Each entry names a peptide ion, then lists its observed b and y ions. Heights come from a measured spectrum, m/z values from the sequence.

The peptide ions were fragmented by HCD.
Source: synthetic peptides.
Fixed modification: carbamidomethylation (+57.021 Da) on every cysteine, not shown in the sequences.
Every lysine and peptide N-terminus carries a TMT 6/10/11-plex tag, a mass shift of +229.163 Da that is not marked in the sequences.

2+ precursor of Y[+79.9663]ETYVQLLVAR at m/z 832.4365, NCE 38
* Mz 175.119 Int 100 "y1"
* Mz 246.156 Int 33 "y2"
* Mz 345.224 Int 25 "y3"
* Mz 458.309 Int 21 "y4"
* Mz 473.200 Int 36 "b1"
* Mz 571.393 Int 24 "y5"
* Mz 602.242 Int 29 "b2"
* Mz 699.451 Int 31 "y6"
* Mz 703.290 Int 29 "b3"
* Mz 798.520 Int 27 "y7"
* Mz 866.353 Int 82 "b4"
* Mz 961.583 Int 23 "y8"
* Mz 965.422 Int 73 "b5"
* Mz 1062.631 Int 34 "y9"
* Mz 1093.480 Int 68 "b6"
* Mz 1191.673 Int 33 "y10"
* Mz 1206.565 Int 34 "b7"
* Mz 1319.649 Int 17 "b8"
* Mz 1418.717 Int 5 "b9"
* Mz 1489.754 Int 15 "b10"

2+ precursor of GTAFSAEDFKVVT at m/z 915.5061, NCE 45
* Mz 287.192 Int 66 "b1"
* Mz 388.239 Int 100 "b2"
* Mz 459.276 Int 91 "b3"
* Mz 606.345 Int 47 "b4"
* Mz 693.377 Int 38 "b5"
* Mz 756.909 Int 9 "b10²⁺"
* Mz 764.414 Int 17 "b6"
* Mz 822.529 Int 5 "y5"
* Mz 893.457 Int 14 "b7"
* Mz 1008.484 Int 56 "b8"
* Mz 1155.552 Int 9 "b9"

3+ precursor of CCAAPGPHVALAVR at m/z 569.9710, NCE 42
* Mz 175.119 Int 69 "y1"
* Mz 274.187 Int 6 "y2"
* Mz 345.224 Int 13 "y3"
* Mz 383.240 Int 24 "y7²⁺"
* Mz 390.201 Int 31 "b1"
* Mz 431.767 Int 7 "y8²⁺"
* Mz 458.309 Int 20 "y4"
* Mz 460.277 Int 12 "y9²⁺"
* Mz 508.804 Int 9 "y10²⁺"
* Mz 529.346 Int 90 "y5"
* Mz 540.749 Int 27 "b8²⁺"
* Mz 550.232 Int 66 "b2"
* Mz 590.284 Int 8 "b9²⁺"
* Mz 621.269 Int 97 "b3"
* Mz 625.802 Int 8 "b10²⁺"
* Mz 628.414 Int 77 "y6"
* Mz 692.306 Int 100 "b4"
* Mz 765.473 Int 25 "y7"
* Mz 789.359 Int 5 "b5"
* Mz 846.380 Int 50 "b6"
* Mz 862.526 Int 10 "y8"
* Mz 919.547 Int 15 "y9"
* Mz 1016.600 Int 16 "y10"
* Mz 1087.637 Int 2 "y11"

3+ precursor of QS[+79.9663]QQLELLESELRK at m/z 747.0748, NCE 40
* Mz 266.692 Int 4 "y2²⁺"
* Mz 323.234 Int 49 "y3²⁺"
* Mz 358.229 Int 55 "b1"
* Mz 376.276 Int 100 "y1"
* Mz 387.755 Int 6 "y4²⁺"
* Mz 431.271 Int 61 "y5²⁺"
* Mz 495.793 Int 5 "y6²⁺"
* Mz 532.377 Int 3 "y2"
* Mz 552.335 Int 11 "y7²⁺"
* Mz 608.877 Int 28 "y8²⁺"
* Mz 645.461 Int 12 "y3"
* Mz 673.398 Int 14 "y9²⁺"
* Mz 729.940 Int 13 "y10²⁺"
* Mz 774.503 Int 5 "y4"
* Mz 781.344 Int 16 "b4"
* Mz 793.969 Int 5 "y11²⁺"
* Mz 857.999 Int 4 "y12²⁺"
* Mz 861.536 Int 13 "y5"
* Mz 894.428 Int 4 "b5"
* Mz 990.578 Int 16 "y6"
* Mz 1023.471 Int 9 "b6"
* Mz 1103.662 Int 12 "y7"
* Mz 1216.746 Int 13 "y8"
* Mz 1345.789 Int 9 "y9"
* Mz 1458.873 Int 5 "y10"

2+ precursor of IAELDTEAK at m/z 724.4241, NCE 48
* Mz 343.254 Int 100 "b1"
* Mz 376.276 Int 33 "y1"
* Mz 414.291 Int 64 "b2"
* Mz 447.313 Int 33 "y2"
* Mz 543.334 Int 59 "b3"
* Mz 576.355 Int 7 "y3"
* Mz 656.418 Int 10 "b4"
* Mz 677.403 Int 12 "y4"
* Mz 771.445 Int 29 "b5"
* Mz 792.430 Int 4 "y5"
* Mz 872.493 Int 4 "b6"
* Mz 1001.535 Int 3 "b7"

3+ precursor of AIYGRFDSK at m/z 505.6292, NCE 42
* Mz 232.158 Int 1 "y2²⁺"
* Mz 301.207 Int 73 "b1"
* Mz 376.276 Int 37 "y1"
* Mz 395.742 Int 26 "b5²⁺"
* Mz 414.291 Int 83 "b2"
* Mz 441.256 Int 2 "y5²⁺"
* Mz 463.308 Int 100 "y2"
* Mz 469.276 Int 2 "b6²⁺"
* Mz 469.766 Int 5 "y6²⁺"
* Mz 526.790 Int 42 "b7²⁺"
* Mz 551.298 Int 8 "y7²⁺"
* Mz 570.306 Int 4 "b8²⁺"
* Mz 577.355 Int 27 "b3"
* Mz 578.335 Int 43 "y3"
* Mz 607.840 Int 8 "y8²⁺"
* Mz 634.376 Int 18 "b4"
* Mz 725.403 Int 22 "y4"
* Mz 938.526 Int 1 "y6"
* Mz 1101.589 Int 1 "y7"

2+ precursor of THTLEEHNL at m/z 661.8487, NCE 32
* Mz 246.145 Int 10 "y2"
* Mz 331.218 Int 7 "b1"
* Mz 341.708 Int 2 "b4²⁺"
* Mz 383.204 Int 31 "y3"
* Mz 406.229 Int 12 "b5²⁺"
* Mz 468.277 Int 9 "b2"
* Mz 470.750 Int 23 "b6²⁺"
* Mz 512.246 Int 8 "y4"
* Mz 539.280 Int 89 "b7²⁺"
* Mz 569.324 Int 12 "b3"
* Mz 596.301 Int 100 "b8²⁺"
* Mz 641.289 Int 4 "y5"
* Mz 682.409 Int 17 "b4"
* Mz 754.373 Int 2 "y6"
* Mz 811.451 Int 45 "b5"
* Mz 855.421 Int 4 "y7"
* Mz 940.494 Int 92 "b6"
* Mz 992.480 Int 4 "y8"
* Mz 1077.553 Int 10 "b7"

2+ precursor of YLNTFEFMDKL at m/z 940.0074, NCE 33
* Mz 393.234 Int 57 "b1"
* Mz 489.360 Int 100 "y2"
* Mz 506.318 Int 37 "b2"
* Mz 604.387 Int 13 "y3"
* Mz 620.361 Int 26 "b3"
* Mz 721.408 Int 21 "b4"
* Mz 735.427 Int 15 "y4"
* Mz 868.477 Int 17 "b5"
* Mz 874.460 Int 30 "b10²⁺"
* Mz 882.496 Int 25 "y5"
* Mz 997.519 Int 28 "b6"
* Mz 1011.538 Int 15 "y6"
* Mz 1144.588 Int 14 "b7"
* Mz 1158.607 Int 17 "y7"
* Mz 1259.654 Int 13 "y8"
* Mz 1275.628 Int 8 "b8"
* Mz 1373.697 Int 20 "y9"
* Mz 1390.655 Int 39 "b9"
* Mz 1486.781 Int 14 "y10"

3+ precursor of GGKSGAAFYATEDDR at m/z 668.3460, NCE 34
* Mz 175.119 Int 50 "y1"
* Mz 287.192 Int 2 "b1"
* Mz 290.146 Int 100 "y2"
* Mz 351.239 Int 3 "b3²⁺"
* Mz 394.755 Int 4 "b4²⁺"
* Mz 405.173 Int 9 "y3"
* Mz 423.266 Int 5 "b5²⁺"
* Mz 458.784 Int 15 "b6²⁺"
* Mz 494.303 Int 26 "b7²⁺"
* Mz 534.215 Int 1 "y4"
* Mz 567.837 Int 30 "b8²⁺"
* Mz 635.263 Int 3 "y5"
* Mz 649.369 Int 25 "b9²⁺"
* Mz 684.887 Int 16 "b10²⁺"
* Mz 706.300 Int 4 "y6"
* Mz 735.411 Int 6 "b11²⁺"
* Mz 799.933 Int 4 "b12²⁺"
* Mz 857.446 Int 30 "b13²⁺"
* Mz 858.923 Int 1 "y14²⁺"
* Mz 869.364 Int 3 "y7"
* Mz 914.960 Int 12 "b14²⁺"
* Mz 987.599 Int 1 "b7"
* Mz 1016.432 Int 2 "y8"
* Mz 1087.469 Int 1 "y9"

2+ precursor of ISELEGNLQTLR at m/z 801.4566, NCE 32
* Mz 175.119 Int 2 "y1"
* Mz 288.203 Int 1 "y2"
* Mz 343.254 Int 3 "b1"
* Mz 389.251 Int 1 "y3"
* Mz 401.233 Int 1 "y7²⁺"
* Mz 430.286 Int 1 "b2"
* Mz 517.309 Int 1 "y4"
* Mz 559.329 Int 2 "b3"
* Mz 630.393 Int 1 "y5"
* Mz 672.413 Int 1 "b4"
* Mz 744.436 Int 1 "y6"
* Mz 801.456 Int 100 "y7"
* Mz 858.477 Int 1 "b6"
* Mz 930.500 Int 1 "y8"
* Mz 972.520 Int 1 "b7"
* Mz 1043.584 Int 1 "y9"
* Mz 1085.604 Int 1 "b8"
* Mz 1172.627 Int 1 "y10"
* Mz 1213.663 Int 1 "b9"
* Mz 1259.659 Int 3 "y11"
* Mz 1314.710 Int 1 "b10"
* Mz 1427.794 Int 1 "b11"

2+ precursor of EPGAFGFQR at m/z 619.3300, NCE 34
* Mz 175.119 Int 33 "y1"
* Mz 303.178 Int 3 "y2"
* Mz 359.213 Int 100 "b1"
* Mz 440.227 Int 5 "y8²⁺"
* Mz 450.246 Int 1 "y3"
* Mz 456.266 Int 2 "b2"
* Mz 507.267 Int 4 "y4"
* Mz 513.287 Int 5 "b3"
* Mz 584.324 Int 20 "b4"
* Mz 654.336 Int 5 "y5"
* Mz 725.373 Int 3 "y6"
* Mz 731.393 Int 11 "b5"
* Mz 782.394 Int 6 "y7"
* Mz 788.414 Int 22 "b6"
* Mz 879.447 Int 94 "y8"
* Mz 935.482 Int 10 "b7"
* Mz 1063.541 Int 6 "b8"

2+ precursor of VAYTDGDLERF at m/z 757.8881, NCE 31
* Mz 166.086 Int 4 "y1"
* Mz 322.187 Int 11 "y2"
* Mz 329.239 Int 29 "b1"
* Mz 400.276 Int 18 "b2"
* Mz 563.339 Int 21 "b3"
* Mz 564.314 Int 50 "y4"
* Mz 664.387 Int 14 "b4"
* Mz 675.349 Int 21 "b10²⁺"
* Mz 736.362 Int 100 "y6"
* Mz 779.414 Int 68 "b5"
* Mz 836.435 Int 4 "b6"
* Mz 851.389 Int 18 "y7"
* Mz 951.462 Int 54 "b7"
* Mz 952.437 Int 21 "y8"
* Mz 1064.546 Int 11 "b8"
* Mz 1115.500 Int 11 "y9"
* Mz 1186.537 Int 32 "y10"
* Mz 1193.589 Int 14 "b9"